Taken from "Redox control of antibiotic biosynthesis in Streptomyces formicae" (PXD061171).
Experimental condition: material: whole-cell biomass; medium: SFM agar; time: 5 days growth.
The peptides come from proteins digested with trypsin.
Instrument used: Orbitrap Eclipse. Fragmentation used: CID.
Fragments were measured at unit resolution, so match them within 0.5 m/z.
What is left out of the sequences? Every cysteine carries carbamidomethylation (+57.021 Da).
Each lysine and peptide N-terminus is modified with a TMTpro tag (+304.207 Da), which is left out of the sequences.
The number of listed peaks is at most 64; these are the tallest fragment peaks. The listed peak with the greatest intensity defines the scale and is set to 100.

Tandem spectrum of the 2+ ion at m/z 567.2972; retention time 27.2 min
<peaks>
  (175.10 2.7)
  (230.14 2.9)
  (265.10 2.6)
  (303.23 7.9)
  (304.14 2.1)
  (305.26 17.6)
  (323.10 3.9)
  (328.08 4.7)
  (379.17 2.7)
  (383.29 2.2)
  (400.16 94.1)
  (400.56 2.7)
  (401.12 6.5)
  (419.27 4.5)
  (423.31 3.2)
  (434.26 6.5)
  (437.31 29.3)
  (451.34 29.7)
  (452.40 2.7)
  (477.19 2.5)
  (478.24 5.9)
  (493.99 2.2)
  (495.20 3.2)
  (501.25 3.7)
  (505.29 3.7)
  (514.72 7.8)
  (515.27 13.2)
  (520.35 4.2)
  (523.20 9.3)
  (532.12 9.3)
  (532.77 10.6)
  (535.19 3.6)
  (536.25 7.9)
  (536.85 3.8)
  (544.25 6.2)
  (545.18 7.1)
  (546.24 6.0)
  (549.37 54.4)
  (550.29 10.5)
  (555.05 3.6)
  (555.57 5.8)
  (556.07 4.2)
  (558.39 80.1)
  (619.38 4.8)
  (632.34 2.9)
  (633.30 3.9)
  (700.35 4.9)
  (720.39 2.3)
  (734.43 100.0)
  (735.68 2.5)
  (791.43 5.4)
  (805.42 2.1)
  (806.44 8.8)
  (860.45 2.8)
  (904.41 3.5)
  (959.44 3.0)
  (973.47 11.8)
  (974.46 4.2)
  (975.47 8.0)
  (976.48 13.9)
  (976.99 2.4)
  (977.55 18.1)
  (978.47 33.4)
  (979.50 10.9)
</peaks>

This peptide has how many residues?
Number of residues: 8.

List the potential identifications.
EANDGPAR (secure, 99%)

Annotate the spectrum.
y1 (175.10), y4-NH3 (383.29), y4 (400.16), b1 (434.26), a2 (477.19), b2 (505.29), y5 (515.27), precursor-H2O^2 (558.39), b3 (619.38), y7 (700.35), b4 (734.43), b5 (791.43), b7 (959.44)

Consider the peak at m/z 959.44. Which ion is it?
At m/z 959.44: b7, corresponding to the first 7 residues (EANDGPA), charge 1+.

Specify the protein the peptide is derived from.
Helicase-like (KY5_6034, A0A291QHH6), residues 914 to 921.